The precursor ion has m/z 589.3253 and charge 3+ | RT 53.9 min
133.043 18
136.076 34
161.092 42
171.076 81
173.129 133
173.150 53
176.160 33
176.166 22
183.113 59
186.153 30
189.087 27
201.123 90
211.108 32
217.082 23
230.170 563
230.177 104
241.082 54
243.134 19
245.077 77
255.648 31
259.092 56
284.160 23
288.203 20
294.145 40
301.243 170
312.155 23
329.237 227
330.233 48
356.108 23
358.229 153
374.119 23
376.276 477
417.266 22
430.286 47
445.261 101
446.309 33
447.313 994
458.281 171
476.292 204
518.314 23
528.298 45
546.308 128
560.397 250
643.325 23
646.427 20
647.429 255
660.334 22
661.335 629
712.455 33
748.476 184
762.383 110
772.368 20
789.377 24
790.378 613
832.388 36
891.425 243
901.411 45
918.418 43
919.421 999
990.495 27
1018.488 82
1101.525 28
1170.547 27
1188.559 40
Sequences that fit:
* (+229.16)-QSTDEEVTSLAK(+229.16) (confidence 0.99)
Modified residues: a TMT 6/10/11-plex tag on the N-terminus and a TMT 6/10/11-plex tag on K12
Chemical formula: C69[13C]8H130N16[15N]2O28
Theoretical neutral mass: 1764.9511 Da
Matched intensity: 82%
Bond coverage: 11 of 11
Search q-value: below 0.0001
Protein: Transcription elongation factor A protein 1 (TCEA1, P23193)
Location: 56-67
Protein's organism: Homo sapiens
Measured neutral mass: 1764.954 Da
Annotation: 376.28: y1 +K(+229.16), 447.31: y2 +A, 560.40: y3 +L, 647.43: y4 +S, 748.48: y5 +T, 358.23: b1 +(+229.16)-Q, 445.26: b2 +S, 546.31: b3 +T, 661.34: b4 +D, 790.38: b5 +E, 919.42: b6 +E, 1018.49: b7 +V, 430.29: y2-NH3, 528.30: b3-H2O, 643.33: b4-H2O, 772.37: b5-H2O, 901.41: b6-H2O, 1101.53: b8-H2O, 1188.56: b9-H2O, 330.23: a1, 417.27: a2, 518.31: a3, 762.38: a5, 891.43: a6, 990.50: a7, 161.09: ST-CO internal, 171.08: ST-H2O internal, 173.13: VT-CO internal, 183.11: VT-H2O internal, 189.09: ST internal, 201.12: VT internal, 217.08: TD internal, 241.08: EE-H2O internal, 245.08: DE internal, 259.09: EE internal, 356.11: DEE-H2O internal, 374.12: DEE internal, 230.17: whole tag

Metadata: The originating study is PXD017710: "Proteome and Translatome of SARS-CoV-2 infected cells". The sample was sourced from Homo sapiens. Human cells were infected with SARS-CoV-2 and their proteome and translatome were profiled at 2, 6, 10 and 24 hours after infection. Samples were multiplexed with TMT labelling, with a bridge channel of control sample, and the pooled multiplex was fractionated by high-pH reversed-phase chromatography. Recorded for this sample: run type: fraction series; material: cells; fraction: 2. Proteins were subjected to digestion with trypsin. Measured on Q Exactive HF (HCD).